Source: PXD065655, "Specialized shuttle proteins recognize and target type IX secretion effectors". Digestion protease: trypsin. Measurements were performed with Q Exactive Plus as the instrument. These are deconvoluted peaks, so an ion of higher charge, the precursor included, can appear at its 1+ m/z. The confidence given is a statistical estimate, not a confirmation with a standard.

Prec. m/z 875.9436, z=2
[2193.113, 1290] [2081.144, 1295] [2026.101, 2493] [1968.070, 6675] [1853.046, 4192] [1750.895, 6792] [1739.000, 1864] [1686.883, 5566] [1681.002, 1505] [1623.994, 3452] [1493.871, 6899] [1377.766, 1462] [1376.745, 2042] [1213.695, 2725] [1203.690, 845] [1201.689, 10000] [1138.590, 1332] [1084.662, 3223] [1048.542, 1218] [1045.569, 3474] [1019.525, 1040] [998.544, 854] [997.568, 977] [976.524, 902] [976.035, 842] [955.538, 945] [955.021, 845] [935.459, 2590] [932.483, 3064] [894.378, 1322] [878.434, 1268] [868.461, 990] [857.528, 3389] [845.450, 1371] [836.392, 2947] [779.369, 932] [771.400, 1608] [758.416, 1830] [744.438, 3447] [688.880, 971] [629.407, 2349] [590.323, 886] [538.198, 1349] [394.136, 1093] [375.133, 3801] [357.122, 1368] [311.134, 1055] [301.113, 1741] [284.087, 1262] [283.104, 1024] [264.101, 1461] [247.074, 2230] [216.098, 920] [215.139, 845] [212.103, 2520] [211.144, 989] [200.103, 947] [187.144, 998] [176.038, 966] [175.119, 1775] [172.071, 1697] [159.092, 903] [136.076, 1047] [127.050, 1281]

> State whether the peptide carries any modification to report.
Yes, the peptide carries formylation on the N-terminus and oxidation on M1.

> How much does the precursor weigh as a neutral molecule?
Neutral mass: 1749.873 Da; formula: (m/z − 1.00728) × 2.

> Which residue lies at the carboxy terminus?
Arginine [R].

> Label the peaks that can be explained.
175.119 y1, 629.407 y5, 744.438 y6, 857.528 y7, 1084.662 y9, 1213.695 y10, 1376.745 y11, 688.880 y11(2+), 176.038 b1, 247.074 b2, 375.133 b3, 538.198 b4, 894.378 b7, 311.134 b3-64, 357.122 b3-18, 136.076 imm(Y)

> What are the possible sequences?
{"(fo)-M(ox)AQYENLLDVLNKR": "90%"}